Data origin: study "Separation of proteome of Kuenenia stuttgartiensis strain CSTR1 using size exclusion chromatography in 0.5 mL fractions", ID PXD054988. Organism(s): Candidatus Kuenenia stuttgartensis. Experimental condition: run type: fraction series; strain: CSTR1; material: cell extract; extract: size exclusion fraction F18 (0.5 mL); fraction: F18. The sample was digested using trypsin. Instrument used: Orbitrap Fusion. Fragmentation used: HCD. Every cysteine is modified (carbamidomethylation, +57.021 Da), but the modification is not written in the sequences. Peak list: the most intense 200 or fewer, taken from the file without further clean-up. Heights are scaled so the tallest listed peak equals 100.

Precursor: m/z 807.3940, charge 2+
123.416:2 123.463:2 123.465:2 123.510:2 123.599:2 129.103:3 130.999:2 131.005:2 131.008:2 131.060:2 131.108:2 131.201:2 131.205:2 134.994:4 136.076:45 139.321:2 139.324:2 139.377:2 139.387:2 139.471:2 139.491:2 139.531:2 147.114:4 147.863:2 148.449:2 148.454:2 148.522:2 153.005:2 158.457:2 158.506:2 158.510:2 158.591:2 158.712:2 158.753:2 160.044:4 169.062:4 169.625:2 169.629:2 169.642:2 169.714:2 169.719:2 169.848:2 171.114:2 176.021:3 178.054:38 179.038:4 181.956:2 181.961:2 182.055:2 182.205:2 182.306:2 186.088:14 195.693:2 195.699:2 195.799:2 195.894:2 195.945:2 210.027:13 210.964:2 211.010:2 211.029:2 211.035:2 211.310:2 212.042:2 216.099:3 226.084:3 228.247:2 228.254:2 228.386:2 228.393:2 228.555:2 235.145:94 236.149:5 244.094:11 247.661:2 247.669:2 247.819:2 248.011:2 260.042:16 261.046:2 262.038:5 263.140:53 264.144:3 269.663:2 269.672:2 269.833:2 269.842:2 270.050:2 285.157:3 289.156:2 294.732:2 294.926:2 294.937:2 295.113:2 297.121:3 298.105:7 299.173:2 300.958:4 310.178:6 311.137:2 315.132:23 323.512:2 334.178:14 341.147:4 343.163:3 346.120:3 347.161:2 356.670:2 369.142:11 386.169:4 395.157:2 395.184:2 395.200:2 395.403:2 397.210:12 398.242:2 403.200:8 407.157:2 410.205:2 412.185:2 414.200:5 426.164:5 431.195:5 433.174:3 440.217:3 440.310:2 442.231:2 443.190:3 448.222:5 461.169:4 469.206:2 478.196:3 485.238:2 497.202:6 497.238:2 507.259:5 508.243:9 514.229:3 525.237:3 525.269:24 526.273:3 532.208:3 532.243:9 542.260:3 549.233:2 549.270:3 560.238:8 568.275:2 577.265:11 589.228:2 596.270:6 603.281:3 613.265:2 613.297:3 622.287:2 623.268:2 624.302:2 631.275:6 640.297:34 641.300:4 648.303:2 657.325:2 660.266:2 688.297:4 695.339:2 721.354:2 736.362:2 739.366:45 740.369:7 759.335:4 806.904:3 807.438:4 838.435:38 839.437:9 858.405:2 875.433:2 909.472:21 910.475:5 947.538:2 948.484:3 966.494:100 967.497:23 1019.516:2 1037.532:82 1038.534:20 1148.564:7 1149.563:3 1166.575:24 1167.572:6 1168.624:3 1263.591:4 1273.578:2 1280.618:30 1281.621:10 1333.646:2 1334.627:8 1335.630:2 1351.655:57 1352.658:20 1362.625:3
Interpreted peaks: 129.103 = y1-H2O, 136.076 = Y immonium, 147.114 = y1, 171.114 = int. VA, 186.088 = int. AN, 216.099 = int. QS, 226.084 = int. NE-H2O, 235.145 = a2, 236.149 = a2 M+1, 244.094 = int. NE, 263.140 = b2, 264.144 = b2 M+1, 285.157 = int. VAN, 297.121 = int. ANE-H2O, 299.173 = int. AGAV, 310.178 = y2, 315.132 = int. ANE, 334.178 = b3, 343.163 = int. VDQ, 386.169 = int. ANEA, 397.210 = y3, 414.200 = int. VANE, 431.195 = b4-NH3, 442.231 = int. VVDQ, 448.222 = b4, 507.259 = y4-H2O, 508.243 = y4-NH3, 525.269 = y4, 526.273 = y4 M+1, 549.270 = a5, 560.238 = b5-NH3, 577.265 = b5, 622.287 = y5-H2O, 623.268 = y5-NH3, 631.275 = b6-NH3, 640.297 = y5, 641.300 = y5 M+1, 648.303 = b6, 688.297 = b7-NH3, 721.354 = y6-H2O, 739.366 = y6, 740.369 = y6 M+1, 759.335 = b8-NH3, 838.435 = y7, 839.437 = y7 M+1, 858.405 = b9-NH3, 875.433 = b9, 909.472 = y8, 910.475 = y8 M+1, 948.484 = y9-H2O, 966.494 = y9, 967.497 = y9 M+1, 1019.516 = y10-H2O, 1037.532 = y10, 1038.534 = y10 M+1, 1148.564 = y11-H2O, 1149.563 = y11-H2O M+1, 1166.575 = y11, 1167.572 = y11 M+1, 1263.591 = y12-NH3, 1280.618 = y12, 1281.621 = y12 M+1, 1333.646 = y13-H2O, 1334.627 = y13-NH3, 1335.630 = y13-NH3 M+1, 1351.655 = y13, 1352.658 = y13 M+1
Best candidate: YVANEAGAVVDQSYK 99%
Chemical formula: C71H108N18O25; Monoisotopic mass: 1612.7733 Da; Explained intensity: 71%; Cleavages seen: 13 of 14; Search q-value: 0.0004